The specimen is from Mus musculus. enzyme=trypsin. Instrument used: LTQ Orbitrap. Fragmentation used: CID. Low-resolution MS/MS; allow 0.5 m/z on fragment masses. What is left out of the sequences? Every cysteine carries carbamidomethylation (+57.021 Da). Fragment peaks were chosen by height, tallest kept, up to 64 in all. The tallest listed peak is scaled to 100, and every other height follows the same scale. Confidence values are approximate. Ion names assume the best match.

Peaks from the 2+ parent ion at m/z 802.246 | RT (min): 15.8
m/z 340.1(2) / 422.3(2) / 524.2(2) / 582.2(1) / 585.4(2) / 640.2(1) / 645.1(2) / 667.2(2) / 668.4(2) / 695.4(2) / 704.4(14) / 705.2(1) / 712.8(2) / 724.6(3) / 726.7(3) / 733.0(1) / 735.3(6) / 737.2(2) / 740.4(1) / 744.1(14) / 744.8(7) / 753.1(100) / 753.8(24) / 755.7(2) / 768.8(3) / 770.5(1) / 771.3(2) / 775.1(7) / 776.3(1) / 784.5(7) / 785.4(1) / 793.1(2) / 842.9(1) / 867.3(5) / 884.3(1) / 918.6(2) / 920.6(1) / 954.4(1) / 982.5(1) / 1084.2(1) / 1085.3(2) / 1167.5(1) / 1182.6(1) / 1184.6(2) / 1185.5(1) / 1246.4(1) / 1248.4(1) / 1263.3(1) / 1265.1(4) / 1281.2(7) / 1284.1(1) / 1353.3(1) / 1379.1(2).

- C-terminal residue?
  That is lysine (K).

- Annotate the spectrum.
  422.3 y4+; 867.3 y7+; 1281.2 y11-H3PO4+; 524.2 b5-H3PO4+; 1265.1 b10-H2O+; 753.1 p-H3PO4++

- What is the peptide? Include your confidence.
  1) SHDS[+79.9663]DDS[+79.9663]DYTSSK (prob. 0.85)
2) S[+79.9663]HDSDDS[+79.9663]DYTSSK (prob. 0.10)
The fragments leave the site open.

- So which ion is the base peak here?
  The peak at m/z 753.1 is the ion p-H3PO4++, which here means the whole peptide after loss of phosphoric acid.